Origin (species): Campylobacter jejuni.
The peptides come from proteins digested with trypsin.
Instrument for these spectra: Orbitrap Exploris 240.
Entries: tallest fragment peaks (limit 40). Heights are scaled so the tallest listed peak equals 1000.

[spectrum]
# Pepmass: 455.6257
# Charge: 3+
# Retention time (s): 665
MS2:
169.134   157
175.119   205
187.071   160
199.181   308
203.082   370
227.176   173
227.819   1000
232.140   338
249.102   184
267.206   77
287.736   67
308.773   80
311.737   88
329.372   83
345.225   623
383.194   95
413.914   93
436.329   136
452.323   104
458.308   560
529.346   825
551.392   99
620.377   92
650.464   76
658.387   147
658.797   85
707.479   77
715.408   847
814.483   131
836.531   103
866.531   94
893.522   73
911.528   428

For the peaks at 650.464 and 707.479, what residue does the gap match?
Measured gap 57.015 versus residue mass 57.021: a match to glycine (G).

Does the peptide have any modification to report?
No, there is none to report.

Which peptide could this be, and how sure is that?
LLKVPVGEALIGR
Probability correct: 0.99
Other possibilities: nothing close

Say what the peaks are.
[(169.134, "b_3-H2O(2+)"), (175.119, "y_1"), (187.071, "internal-GE"), (199.181, "a_2"), (227.176, "b_2"), (232.140, "y_2"), (345.225, "y_3"), (383.194, "internal-PVGE"), (436.329, "b_4-H2O"), (458.308, "y_4"), (529.346, "y_5"), (551.392, "b_5"), (650.464, "b_6"), (658.387, "y_6"), (707.479, "b_7"), (715.408, "y_7"), (814.483, "y_8"), (836.531, "b_8"), (893.522, "y_9-H2O"), (911.528, "y_9")]

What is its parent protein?
ATP synthase subunit alpha (atpA, Q9PJ21), residues 94 to 106.